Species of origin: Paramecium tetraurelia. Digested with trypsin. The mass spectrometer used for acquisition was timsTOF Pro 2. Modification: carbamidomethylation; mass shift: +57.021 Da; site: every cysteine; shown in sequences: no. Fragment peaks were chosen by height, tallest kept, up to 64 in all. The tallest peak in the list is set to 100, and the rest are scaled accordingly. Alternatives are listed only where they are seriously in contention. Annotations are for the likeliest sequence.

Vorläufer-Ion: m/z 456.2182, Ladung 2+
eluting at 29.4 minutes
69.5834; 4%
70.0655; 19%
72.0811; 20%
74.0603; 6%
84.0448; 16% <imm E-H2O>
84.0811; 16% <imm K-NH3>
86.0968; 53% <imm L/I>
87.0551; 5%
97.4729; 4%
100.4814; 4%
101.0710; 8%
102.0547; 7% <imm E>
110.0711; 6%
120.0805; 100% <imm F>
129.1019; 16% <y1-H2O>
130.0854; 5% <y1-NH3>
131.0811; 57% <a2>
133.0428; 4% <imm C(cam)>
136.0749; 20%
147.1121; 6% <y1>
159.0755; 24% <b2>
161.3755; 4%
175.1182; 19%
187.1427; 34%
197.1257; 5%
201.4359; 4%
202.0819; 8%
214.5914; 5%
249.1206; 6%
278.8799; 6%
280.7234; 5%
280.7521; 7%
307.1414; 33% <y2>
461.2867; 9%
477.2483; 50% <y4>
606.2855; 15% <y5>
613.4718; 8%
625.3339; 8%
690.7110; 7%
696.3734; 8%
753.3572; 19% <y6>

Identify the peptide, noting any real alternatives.
SAFEGLCK [confident]

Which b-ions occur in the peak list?
b2.

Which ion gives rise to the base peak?
The peak at m/z 120.0805 is imm F: the immonium ion of phenylalanine.

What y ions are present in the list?
y1, y2, y4, y5 and y6.

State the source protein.
Histidine kinase/HSP90-like ATPase domain-containing protein (GSPATT00008456001, A0CMG0), residues 542 to 549 (other genes whose proteins hold it: 3).